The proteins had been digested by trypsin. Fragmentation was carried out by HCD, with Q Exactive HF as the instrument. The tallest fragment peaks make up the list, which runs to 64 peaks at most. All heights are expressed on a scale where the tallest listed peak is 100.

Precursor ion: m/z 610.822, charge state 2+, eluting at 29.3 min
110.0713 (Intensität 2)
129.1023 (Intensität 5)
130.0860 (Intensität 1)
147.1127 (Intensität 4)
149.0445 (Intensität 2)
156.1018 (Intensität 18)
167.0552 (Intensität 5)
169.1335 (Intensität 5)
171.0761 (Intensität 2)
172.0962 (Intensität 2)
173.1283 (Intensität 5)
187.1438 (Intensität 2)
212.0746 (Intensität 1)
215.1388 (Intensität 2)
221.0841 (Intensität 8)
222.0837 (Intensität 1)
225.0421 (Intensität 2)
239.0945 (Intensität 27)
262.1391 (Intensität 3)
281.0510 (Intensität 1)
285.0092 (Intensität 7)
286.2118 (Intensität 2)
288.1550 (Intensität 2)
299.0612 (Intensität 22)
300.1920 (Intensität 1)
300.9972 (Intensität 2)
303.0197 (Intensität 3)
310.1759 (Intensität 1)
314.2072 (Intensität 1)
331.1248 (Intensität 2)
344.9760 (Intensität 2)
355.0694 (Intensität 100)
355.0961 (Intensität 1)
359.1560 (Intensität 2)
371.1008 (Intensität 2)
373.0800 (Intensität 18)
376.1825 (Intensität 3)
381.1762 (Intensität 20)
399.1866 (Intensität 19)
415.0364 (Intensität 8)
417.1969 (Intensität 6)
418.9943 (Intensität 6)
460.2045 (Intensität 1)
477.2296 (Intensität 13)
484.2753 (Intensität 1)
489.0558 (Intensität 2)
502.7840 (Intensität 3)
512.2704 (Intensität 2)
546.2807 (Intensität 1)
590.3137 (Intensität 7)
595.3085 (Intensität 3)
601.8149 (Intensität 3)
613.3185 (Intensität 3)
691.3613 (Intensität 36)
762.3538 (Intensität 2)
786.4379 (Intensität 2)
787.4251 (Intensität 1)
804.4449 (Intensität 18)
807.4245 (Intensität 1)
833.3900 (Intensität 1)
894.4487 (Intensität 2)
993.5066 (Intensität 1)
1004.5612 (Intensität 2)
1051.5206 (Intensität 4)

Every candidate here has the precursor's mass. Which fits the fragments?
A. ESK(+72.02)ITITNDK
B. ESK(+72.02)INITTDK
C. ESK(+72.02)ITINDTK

A, which is ESK(+72.02)ITITNDK. How many b and y ions does each candidate match? 10 for A, 7 for B and 8 for C.

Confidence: 90%
Peak identities: 147.1127: y1 +K, 262.1391: y2 +D, 376.1825: y3 +N, 477.2296: y4 +T, 590.3137: y5 +I, 691.3613: y6 +T, 804.4449: y7 +I, 1004.5612: y8 +K(+72.02), 502.7840: y8++, 417.1969: b3 +ESK(+72.02), 129.1023: y1-H2O, 130.0860: y1-NH3, 359.1560: y3-NH3, 460.2045: y4-NH3, 786.4379: y7-H2O, 787.4251: y7-NH3, 399.1866: b3-H2O, 512.2704: b4-H2O, 613.3185: b5-H2O, 601.8149: parent-H2O++, 331.1248: TND internal